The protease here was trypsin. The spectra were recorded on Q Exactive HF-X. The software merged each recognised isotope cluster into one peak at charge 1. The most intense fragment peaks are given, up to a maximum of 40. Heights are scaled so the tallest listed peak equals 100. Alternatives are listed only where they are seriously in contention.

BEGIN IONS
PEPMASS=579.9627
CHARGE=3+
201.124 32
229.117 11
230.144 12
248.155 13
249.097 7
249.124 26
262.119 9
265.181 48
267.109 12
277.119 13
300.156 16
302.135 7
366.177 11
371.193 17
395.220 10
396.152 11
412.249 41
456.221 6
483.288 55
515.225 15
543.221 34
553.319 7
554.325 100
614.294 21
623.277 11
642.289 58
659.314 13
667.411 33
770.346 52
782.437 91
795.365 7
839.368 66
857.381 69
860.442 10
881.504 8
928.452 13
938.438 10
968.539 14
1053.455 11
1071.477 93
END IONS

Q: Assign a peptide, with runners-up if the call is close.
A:
- FEEHVQSVDIAAFNK(+4.03) | secure

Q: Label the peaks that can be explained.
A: 554.325 is y5 | 1071.477 is b9 | 782.437 is y7 | 857.381 is b7 | 839.368 is b7-H2O | 642.289 is b5 | 483.288 is y4 | 770.346 is b6 | 265.181 is y2 | 412.249 is y3 | 543.221 is b4 | 667.411 is y6 | 201.124 is internal DI-CO | 249.124 is a2 | 614.294 is a5 | 371.193 is internal DIAA | 300.156 is internal DIA | 515.225 is a4 | 968.539 is y9 | 277.119 is b2 | 248.155 is y2-NH3 | 267.109 is internal EH | 229.117 is internal DI | 396.152 is internal EEH | 366.177 is internal EHV | 938.438 is b8-H2O | 395.220 is y3-NH3 | 262.119 is internal FN | 881.504 is y8 | 302.135 is internal SVD | 249.097 is internal EH-H2O

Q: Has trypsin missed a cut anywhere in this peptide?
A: The peptide contains none.